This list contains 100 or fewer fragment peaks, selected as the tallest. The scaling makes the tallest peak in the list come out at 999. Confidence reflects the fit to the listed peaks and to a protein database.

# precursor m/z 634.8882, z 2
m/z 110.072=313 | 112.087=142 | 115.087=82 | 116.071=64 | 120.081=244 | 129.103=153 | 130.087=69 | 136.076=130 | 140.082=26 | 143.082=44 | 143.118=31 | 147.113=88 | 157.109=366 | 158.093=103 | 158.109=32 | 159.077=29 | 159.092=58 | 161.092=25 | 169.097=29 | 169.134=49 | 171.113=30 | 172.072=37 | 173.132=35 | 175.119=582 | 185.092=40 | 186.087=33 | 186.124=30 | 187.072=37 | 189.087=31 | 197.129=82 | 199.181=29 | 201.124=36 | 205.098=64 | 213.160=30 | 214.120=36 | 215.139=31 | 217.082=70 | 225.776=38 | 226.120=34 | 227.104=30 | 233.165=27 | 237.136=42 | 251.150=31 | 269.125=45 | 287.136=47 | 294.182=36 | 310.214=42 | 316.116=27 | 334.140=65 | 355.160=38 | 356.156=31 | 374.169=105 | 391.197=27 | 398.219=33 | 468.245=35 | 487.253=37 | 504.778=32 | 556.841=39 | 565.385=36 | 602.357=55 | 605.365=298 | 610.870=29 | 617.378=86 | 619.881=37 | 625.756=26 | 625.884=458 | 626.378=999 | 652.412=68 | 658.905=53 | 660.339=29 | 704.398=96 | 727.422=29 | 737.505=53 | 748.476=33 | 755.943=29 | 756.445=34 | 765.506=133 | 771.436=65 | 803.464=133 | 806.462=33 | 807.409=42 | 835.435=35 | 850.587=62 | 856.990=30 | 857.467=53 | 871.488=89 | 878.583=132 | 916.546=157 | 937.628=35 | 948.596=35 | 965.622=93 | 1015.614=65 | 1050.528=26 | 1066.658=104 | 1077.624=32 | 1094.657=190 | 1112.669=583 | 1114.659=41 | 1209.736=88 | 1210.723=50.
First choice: RPVIVSILSER (99%)
Modified residues: none | Theoretical neutral mass: 1267.7612 Da | Mass error: +0.5 ppm | Bond coverage: 10 of 10 | Order not shown by the fragments: none
Assigned peaks: 175.119 y1 | 391.197 y3 | 704.398 y6 | 803.464 y7 | 916.546 y8 | 1015.614 y9 | 1112.669 y10 | 556.841 y10^2 | 565.385 b5 | 652.412 b6 | 765.506 b7 | 878.583 b8 | 965.622 b9 | 1094.657 b10 | 157.109 y1-18 | 158.093 y1-17 | 287.136 y2-17 | 374.169 y3-17 | 487.253 y4-17 | 237.136 b2-17 | 748.476 b7-17 | 948.596 b9-17 | 1077.624 b10-17 | 737.505 a7 | 850.587 a8 | 937.628 a9 | 1066.658 a10 | 625.884 precursor-18^2 | 626.378 precursor-17^2 | 169.134 internal-PV-28 | 189.087 internal-SE-28 | 197.129 internal-PV | 201.124 internal-SI | 213.160 internal-VI | 217.082 internal-SE | 310.214 internal-PVI | 112.087 immonium R-17

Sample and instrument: Digestion was done with trypsin. Tandem mass spectra were obtained by HCD.